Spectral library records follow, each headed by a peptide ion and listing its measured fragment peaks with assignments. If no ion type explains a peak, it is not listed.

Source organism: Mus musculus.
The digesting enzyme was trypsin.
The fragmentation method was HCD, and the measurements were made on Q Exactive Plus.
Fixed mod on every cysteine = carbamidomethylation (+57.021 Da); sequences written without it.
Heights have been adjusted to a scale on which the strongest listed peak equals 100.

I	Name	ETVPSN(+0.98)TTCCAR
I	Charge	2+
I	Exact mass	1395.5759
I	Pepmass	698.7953
102.055: 3 a1
157.097: 9 int. PS-28
175.118: 16 y1
185.092: 16 int. PS
201.124: 3 int. TV
203.103: 6 a2
213.086: 54 b2-18
231.096: 12 b2
282.109: 3 int. PSN(+0.98)-18
300.120: 11 int. PSN(+0.98)
312.153: 14 b3-18
401.168: 3 int. PSN(+0.98)T
406.185: 4 y3
525.209: 9 y9-18^2
534.215: 49 y9^2
566.218: 8 y4
583.754: 3 y10^2
634.277: 5 y11^2
667.259: 12 y5
768.311: 23 y6
883.335: 24 y7
952.366: 3 y8-18
970.368: 36 y8
1050.401: 7 y9-17
1067.420: 100 y9
Confidence: 0.99

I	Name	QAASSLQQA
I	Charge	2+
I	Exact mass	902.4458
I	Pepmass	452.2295
84.045: 39 immonium Q-17
86.097: 100 immonium L/I
90.055: 6 y1
101.071: 54 a1
183.076: 5 b2-17
200.102: 29 b2
201.086: 29 y2-17
218.113: 12 y2
254.113: 6 b3-17
271.139: 5 b3
427.191: 14 b5-18
445.201: 8 b5
540.275: 7 b6-18
686.346: 6 b7
Confidence: 0.98

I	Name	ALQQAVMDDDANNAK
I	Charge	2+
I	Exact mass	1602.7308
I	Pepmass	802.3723
129.102: 12 y1-18
130.086: 8 y1-17
147.112: 12 y1
157.133: 36 a2
185.128: 29 b2
200.102: 7 int. QA
218.150: 6 y2
242.149: 15 int. LQ
257.124: 30 int. QQ
299.172: 6 int. QAV
313.187: 23 b3
328.161: 8 int. QQA
332.191: 14 y3
370.209: 9 int. LQQ
429.210: 8 y4-17
441.245: 13 b4
446.234: 17 y4
484.289: 6 a5
495.260: 8 b5-17
500.242: 4 y5-17
512.282: 27 b5
517.272: 29 y5
632.297: 20 y6
637.280: 7 y12-18^2
701.305: 19 y13-18^2
747.328: 29 y7
862.351: 44 y8
976.358: 11 y9-17
993.392: 100 y9
1092.460: 57 y10
1146.476: 6 y11-17
1163.497: 59 y11
1274.533: 27 y12-17
1291.559: 19 y12
Confidence: 0.99

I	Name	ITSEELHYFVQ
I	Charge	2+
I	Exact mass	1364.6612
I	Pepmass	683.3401
101.071: 15 immonium Q
102.055: 16 immonium E
110.071: 58 immonium H
120.081: 57 immonium F
130.050: 66 y1-17
136.075: 100 immonium Y
147.076: 95 y1
187.144: 73 a2
197.128: 28 b2-18
215.138: 35 b2
229.117: 14 y2-17
246.144: 26 y2
393.213: 15 y3
693.332: 15 y5
810.394: 16 b7
973.460: 19 b8
1120.529: 17 b9
1151.536: 17 y9
Confidence: 0.99

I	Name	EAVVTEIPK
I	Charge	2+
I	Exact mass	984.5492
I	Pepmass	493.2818
70.066: 23 immonium P
72.081: 100 immonium V
74.061: 2 immonium T
84.045: 8 immonium E-18
84.081: 9 immonium K-17
86.097: 31 immonium L/I
102.055: 8 a1
129.102: 12 y1-18
130.086: 5 y1-17
143.118: 8 int. AV-28
147.112: 9 y1
171.113: 6 int. AV
171.149: 10 int. VV-28
173.092: 21 a2
173.129: 3 int. VT-28
183.076: 12 b2-18
183.111: 3 int. VT-18
199.144: 4 int. VV
201.086: 23 b2
201.122: 4 int. VT
226.154: 9 y2-18
231.097: 8 int. TE
244.165: 82 y2
282.144: 9 b3-18
300.156: 3 b3
312.154: 8 int. VTE-18
330.165: 7 int. VTE
343.707: 2 y6^2
344.180: 4 int. TEI
357.248: 8 y3
381.214: 2 b4-18
429.232: 5 int. VVTE
443.250: 4 int. VTEI
482.260: 2 b5-18
486.293: 5 y4
587.338: 33 y5
686.407: 22 y6
785.472: 5 y7
Confidence: 0.99